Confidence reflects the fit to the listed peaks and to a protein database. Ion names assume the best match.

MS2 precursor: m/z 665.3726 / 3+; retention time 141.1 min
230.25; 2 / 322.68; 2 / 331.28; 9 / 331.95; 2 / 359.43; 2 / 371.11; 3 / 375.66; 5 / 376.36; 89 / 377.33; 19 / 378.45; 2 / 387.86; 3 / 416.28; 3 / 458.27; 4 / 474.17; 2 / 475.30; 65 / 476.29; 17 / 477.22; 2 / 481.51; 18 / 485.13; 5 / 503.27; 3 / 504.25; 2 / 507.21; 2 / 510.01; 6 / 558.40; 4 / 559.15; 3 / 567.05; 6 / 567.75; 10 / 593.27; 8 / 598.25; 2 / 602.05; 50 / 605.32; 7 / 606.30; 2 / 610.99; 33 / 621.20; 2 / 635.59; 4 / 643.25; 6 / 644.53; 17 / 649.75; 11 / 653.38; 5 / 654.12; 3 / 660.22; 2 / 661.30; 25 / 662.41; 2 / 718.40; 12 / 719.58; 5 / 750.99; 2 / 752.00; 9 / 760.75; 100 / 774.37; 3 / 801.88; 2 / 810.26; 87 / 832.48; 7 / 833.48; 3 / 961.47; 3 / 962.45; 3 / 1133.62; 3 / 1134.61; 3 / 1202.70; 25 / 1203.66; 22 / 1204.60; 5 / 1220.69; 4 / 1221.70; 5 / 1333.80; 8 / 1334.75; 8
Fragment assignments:
| m/z | ion |
|---|---|
| 376.36 | y1 +K(tmt) |
| 475.30 | y2 +V |
| 661.30 | y3 +W |
| 331.28 | y3++ |
| 774.37 | y4 +I |
| 387.86 | y4++ |
| 605.32 | b3 +(tmt)-DIF |
| 718.40 | b4 +L |
| 832.48 | b5 +N |
| 961.47 | b6 +E |
| 481.51 | b6++ |
| 1133.62 | b8 +GD |
| 567.75 | b8++ |
| 1220.69 | b9 +S |
| 610.99 | b9++ |
| 1333.80 | b10 +I |
| 760.75 | b11++ +W |
| 810.26 | b12++ +V |
| 558.40 | b8-H2O++ |
| 602.05 | b9-H2O++ |
| 377.33 | y1 isotope |
| 476.29 | y2 isotope |
| 606.30 | b3 isotope |
| 662.41 | y3 isotope |
| 719.58 | b4 isotope |
| 833.48 | b5 isotope |
| 1334.75 | b10 isotope |
Peptide matches:
- (tmt)-DIFLNEGDSIWVK(tmt) (99%)
Theoretical neutral mass: 1993.0926 Da | Explained intensity: 76% | Bonds covered: 9 of 12 | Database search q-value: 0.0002 | Neutral mass: 1993.096 Da

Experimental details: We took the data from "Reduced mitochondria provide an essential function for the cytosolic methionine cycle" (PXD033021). Sample origin: Paratrimastix pyriformis. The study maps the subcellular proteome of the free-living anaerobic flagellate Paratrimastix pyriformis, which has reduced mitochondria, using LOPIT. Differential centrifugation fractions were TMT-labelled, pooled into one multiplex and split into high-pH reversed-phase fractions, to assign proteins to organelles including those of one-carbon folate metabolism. Conditions of this sample: material: cells; tmt channels: differential centrifugation subcellular fractions (LOPIT). Cleaved with trypsin. Mass spectrometer: Orbitrap Fusion. Fragmentation method: CID. Expect fragment mass errors of up to 0.5 m/z.